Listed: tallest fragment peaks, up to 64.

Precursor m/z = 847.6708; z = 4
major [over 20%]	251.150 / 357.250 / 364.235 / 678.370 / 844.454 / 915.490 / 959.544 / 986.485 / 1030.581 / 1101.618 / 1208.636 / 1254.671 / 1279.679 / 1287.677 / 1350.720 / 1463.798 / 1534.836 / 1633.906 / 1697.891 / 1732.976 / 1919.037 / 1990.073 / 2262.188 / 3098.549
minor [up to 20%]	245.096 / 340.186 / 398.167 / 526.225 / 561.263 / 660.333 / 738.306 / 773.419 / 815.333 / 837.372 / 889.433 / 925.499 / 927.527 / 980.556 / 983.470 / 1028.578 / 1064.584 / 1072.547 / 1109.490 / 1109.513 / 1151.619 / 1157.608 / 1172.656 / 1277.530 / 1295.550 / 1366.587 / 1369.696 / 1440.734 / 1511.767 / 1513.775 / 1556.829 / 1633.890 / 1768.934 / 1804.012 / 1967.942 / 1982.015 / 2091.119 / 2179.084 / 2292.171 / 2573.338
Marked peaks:
y17	1633.906
y16	1534.836
y20	1919.037
y14	1350.720
y12	1208.636
y21	1990.073
y13	1279.679
y15	1463.798
y33	3098.549
y24	2262.188
y3	357.250
y18	1732.976
y19	1804.012
internal-PGAGDQ	526.225
internal-GDQP	398.167
b9	815.333
y9	927.527
y27	2573.338
y22	2091.119
y11	1151.619
y10	1064.584
ID: SAMPGAGDQPDVGNTADAVVALAAGSHGDAAQKPLK
ID confidence: 0.99
Not ruled out: -
Mods: none
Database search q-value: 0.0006
Stretches of unproven order: S1-M3, P4-Q9, P10-V12, G13-N14, G28-K33, P34-K36

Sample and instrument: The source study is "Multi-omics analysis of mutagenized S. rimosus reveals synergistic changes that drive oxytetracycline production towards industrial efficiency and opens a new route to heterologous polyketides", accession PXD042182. The sample analysed here came from Streptomyces rimosus subsp. rimosus. Sample details: material: cells. Protein cleavage by trypsin. What were the spectra measured on? Q Exactive HF. Processing: isotope clusters collapsed and converted to charge 1; other peaks left as measured.